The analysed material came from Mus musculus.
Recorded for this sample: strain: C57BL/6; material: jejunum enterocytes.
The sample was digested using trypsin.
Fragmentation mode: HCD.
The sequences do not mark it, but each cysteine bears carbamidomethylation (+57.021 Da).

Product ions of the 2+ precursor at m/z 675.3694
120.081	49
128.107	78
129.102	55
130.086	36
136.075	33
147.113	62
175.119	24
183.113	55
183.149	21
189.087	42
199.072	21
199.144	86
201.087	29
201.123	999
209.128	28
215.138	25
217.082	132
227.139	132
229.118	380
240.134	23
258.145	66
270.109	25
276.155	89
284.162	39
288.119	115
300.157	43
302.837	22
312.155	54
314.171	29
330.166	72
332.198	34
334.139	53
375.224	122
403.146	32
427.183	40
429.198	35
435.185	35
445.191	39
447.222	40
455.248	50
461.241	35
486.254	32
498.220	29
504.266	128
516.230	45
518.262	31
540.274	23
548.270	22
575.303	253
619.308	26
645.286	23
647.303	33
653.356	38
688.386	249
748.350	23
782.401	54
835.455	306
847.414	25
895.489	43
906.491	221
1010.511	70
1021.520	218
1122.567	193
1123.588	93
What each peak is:
y_1: 147.113
y_3: 375.224
b_3: 314.171
y_1-H2O: 129.102
y_1-NH3: 130.086
imm(F): 120.081
Peptide candidates:
#1 ALEVEGFKTDIK [tentative, 45%]
Precursor neutral mass: 1348.724 Da
Apparently also in the isolation window: DLTDAFLAEVEK (2+), giving b_2 229.118, y_2 276.155, b_3 330.166, b_4 445.191, y_4 504.266, b_5 516.230, y_5 575.303, y_6 688.386, y_7 835.455, b_8 847.414, y_8 906.491, y_9 1021.520, y_10 1122.567